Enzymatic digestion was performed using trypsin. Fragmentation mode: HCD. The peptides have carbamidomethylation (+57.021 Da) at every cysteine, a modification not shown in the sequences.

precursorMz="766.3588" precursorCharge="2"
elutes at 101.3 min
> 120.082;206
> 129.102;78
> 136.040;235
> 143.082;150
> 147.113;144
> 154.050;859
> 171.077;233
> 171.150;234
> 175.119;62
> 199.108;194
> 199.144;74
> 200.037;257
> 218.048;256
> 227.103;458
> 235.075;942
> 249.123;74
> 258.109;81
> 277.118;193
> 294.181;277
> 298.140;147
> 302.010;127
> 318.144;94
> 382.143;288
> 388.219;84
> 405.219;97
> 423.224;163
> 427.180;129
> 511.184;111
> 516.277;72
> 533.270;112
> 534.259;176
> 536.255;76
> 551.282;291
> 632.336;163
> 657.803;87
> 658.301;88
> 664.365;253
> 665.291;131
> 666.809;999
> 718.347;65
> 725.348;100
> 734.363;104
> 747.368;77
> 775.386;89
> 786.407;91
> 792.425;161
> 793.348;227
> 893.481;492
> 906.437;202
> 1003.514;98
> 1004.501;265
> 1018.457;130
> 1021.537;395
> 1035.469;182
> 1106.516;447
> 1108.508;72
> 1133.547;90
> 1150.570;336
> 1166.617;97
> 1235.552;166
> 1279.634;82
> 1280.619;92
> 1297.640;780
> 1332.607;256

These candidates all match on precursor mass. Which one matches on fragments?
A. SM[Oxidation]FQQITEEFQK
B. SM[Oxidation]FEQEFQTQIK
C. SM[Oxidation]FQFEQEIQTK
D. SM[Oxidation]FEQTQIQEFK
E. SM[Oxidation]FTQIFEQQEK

Selected: D, SM[Oxidation]FEQTQIQEFK. Matched b and y fragment ions: 6 for A, 8 for B, 5 for C, 13 for D and 5 for E.

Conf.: confident
Identified fragments: 120.082 imm F, 129.102 y1-H2O, 147.113 y1, 171.077 b2-CH4SO, 235.075 b2, 249.123 int(FE-CO), 258.109 int(EQ), 277.118 int(FE), 294.181 y2, 318.144 b3-CH4SO, 382.143 b3, 423.224 y3, 511.184 b4, 533.270 y4-H2O, 534.259 y4-NH3, 551.282 y4, 664.365 y5, 734.363 prec-CH4SO++, 792.425 y6, 893.481 y7, 1003.514 y8-H2O, 1004.501 y8-NH3, 1021.537 y8, 1133.547 y9-NH3, 1150.570 y9, 1279.634 y10-H2O, 1280.619 y10-NH3, 1297.640 y10